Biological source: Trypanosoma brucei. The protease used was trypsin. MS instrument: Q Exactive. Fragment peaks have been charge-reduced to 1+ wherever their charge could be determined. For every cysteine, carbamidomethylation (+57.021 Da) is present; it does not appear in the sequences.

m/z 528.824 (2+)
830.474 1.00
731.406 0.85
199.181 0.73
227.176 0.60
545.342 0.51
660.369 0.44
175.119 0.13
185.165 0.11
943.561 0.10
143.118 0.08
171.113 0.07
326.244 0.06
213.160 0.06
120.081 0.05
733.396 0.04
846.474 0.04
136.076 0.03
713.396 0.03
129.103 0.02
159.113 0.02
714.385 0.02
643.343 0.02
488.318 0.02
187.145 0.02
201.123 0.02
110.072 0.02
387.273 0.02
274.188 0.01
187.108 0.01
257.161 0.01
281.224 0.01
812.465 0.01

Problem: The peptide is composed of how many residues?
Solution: A total of 10 residues.

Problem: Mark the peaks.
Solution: {"175.119": "y1", "274.188": "y2", "387.273": "y3", "830.474": "y8", "943.561": "y9", "227.176": "b2", "257.161": "y2-NH3", "812.465": "y8-H2O", "199.181": "a2", "143.118": "internal-GL-CO", "171.113": "internal-GL", "185.165": "internal-LV-CO", "201.123": "internal-IS", "213.160": "internal-LV"}

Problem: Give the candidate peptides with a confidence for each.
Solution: LISN(+0.98)LAGLVR, highly likely

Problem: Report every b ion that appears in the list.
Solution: b2.